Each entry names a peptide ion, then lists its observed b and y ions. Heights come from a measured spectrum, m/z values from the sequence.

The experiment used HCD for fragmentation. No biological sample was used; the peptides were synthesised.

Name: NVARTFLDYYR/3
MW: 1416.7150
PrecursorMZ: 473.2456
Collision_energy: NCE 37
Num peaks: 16
175.119 470 y1
214.119 80 b2
221.132 60 b4(2+)
338.182 280 y2
441.257 20 b4
501.246 999 y3
542.305 60 b5
567.291 80 y8(2+)
602.809 839 y9(2+)
616.273 849 y4
652.343 130 y10(2+)
689.373 60 b6
729.357 200 y5
876.425 70 y6
917.484 10 b8
977.473 110 y7

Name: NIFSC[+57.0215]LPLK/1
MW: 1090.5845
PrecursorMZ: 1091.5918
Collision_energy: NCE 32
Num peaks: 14
147.113 120 y1
228.134 290 b2
260.197 70 y2
357.250 999 y3
375.203 250 b3
462.235 160 b4
470.334 280 y4
622.265 200 b5
630.364 140 y5
717.396 150 y6
735.349 310 b6
832.402 70 b7
864.465 300 y7
977.549 60 y8

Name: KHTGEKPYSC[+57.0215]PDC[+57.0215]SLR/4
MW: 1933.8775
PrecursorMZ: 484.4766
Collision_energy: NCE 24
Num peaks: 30
175.119 80 y1
188.121 10 y3(2+)
266.161 50 b2
268.136 70 y4(2+)
288.203 140 y2
341.188 20 b6(2+)
343.510 20 b9(3+)
367.209 20 b3
374.176 470 y6(2+)
375.235 350 y3
396.854 150 b10(3+)
429.205 20 b11(3+)
454.192 30 y7(2+)
467.547 290 b12(3+)
471.246 40 b8(2+)
504.559 20 y12(3+)
514.762 160 b9(2+)
520.891 20 b13(3+)
535.266 689 y4
553.273 40 b5
594.777 999 b10(2+)
602.935 50 y15(3+)
627.766 20 y10(2+)
650.293 130 y5
681.368 20 b6
691.813 20 y11(2+)
700.817 240 b12(2+)
747.345 280 y6
780.832 10 b13(2+)
824.348 20 b14(2+)

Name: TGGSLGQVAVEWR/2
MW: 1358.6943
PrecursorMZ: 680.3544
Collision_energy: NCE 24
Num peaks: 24
159.076 40 b2
175.119 60 y1
216.098 60 b3
303.130 170 b4
361.198 200 y2
416.214 180 b5
473.235 30 b6
490.241 350 y3
529.293 30 y9(2+)
572.809 30 y10(2+)
589.309 220 y4
601.294 130 b7
629.831 20 y12(2+)
660.346 629 y5
700.362 170 b8
759.415 390 y6
771.400 80 b9
870.468 110 b10
887.473 220 y7
944.495 999 y8
999.511 40 b11
1057.579 200 y9
1144.611 40 y10
1201.632 30 y11